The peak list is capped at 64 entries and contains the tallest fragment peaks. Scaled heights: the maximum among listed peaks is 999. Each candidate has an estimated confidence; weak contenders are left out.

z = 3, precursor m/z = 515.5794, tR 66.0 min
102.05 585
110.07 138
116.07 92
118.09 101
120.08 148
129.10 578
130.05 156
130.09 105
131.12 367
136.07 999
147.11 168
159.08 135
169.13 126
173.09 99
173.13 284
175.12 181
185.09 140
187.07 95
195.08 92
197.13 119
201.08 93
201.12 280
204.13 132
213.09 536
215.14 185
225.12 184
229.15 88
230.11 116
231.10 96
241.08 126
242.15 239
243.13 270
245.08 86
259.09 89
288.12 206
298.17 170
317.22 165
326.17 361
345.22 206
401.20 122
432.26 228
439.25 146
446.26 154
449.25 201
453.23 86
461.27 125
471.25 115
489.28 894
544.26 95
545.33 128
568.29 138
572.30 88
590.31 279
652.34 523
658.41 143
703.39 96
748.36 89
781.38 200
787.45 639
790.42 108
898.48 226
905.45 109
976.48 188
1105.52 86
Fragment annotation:
102.05,imm. E
136.07,imm. Y
159.08,b(2)
175.12,y(1)
288.12,b(3)
345.22,y(3)
401.20,b(4)
432.26,y(4)
489.28,y(5)
652.34,y(6)
781.38,y(7)
Match: TGELYAEEYGSGIR (0.99)
Monoisotopic mass: 1543.7155 Da; Explained intensity: 32%; Backbone bonds with an ion: 9 of 13; From protein: Replication terminator protein (GXM18_17720, A0ABX6JAL7); Residues: 86-99; Organism: Blautia producta; Neutral mass: 1543.716 Da

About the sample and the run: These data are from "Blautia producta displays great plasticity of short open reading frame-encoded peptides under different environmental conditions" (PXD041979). organism=Blautia producta ATCC 27340 = DSM 2950. Recorded for this sample: strain: DSM 2950; genome: CP039126; material: cells; time: exponential phase; medium: YCFA; extract: low-molecular-weight fraction, basic depletion (ACN/TEAB). The peptides come from proteins digested with trypsin. Precursor fragmentation: HCD.